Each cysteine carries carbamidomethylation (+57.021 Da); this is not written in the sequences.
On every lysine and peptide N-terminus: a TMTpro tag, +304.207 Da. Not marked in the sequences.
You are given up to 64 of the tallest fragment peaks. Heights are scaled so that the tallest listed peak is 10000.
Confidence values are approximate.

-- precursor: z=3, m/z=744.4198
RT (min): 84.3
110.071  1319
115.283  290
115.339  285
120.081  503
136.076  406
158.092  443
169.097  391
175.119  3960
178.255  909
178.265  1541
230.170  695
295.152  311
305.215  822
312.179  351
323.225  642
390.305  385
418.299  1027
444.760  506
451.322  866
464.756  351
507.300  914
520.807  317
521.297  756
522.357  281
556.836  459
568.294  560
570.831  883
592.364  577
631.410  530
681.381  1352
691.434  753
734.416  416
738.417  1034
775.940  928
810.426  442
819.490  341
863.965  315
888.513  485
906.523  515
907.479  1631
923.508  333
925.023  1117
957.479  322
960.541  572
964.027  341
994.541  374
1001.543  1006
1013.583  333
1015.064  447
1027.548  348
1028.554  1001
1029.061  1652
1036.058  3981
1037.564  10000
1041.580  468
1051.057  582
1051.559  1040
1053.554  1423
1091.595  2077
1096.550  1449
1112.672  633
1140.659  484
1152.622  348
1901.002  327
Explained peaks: no ion series assigned
Candidate sequences: unidentified

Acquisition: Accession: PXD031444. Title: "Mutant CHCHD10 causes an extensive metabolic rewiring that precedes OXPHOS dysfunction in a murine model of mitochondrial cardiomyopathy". Organism(s): Mus musculus. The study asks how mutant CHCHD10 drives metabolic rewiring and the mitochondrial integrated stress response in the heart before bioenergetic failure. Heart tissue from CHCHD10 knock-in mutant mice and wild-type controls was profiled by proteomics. Recorded for this sample: material: heart. The protease used was trypsin. Setup: Orbitrap Fusion Lumos, HCD.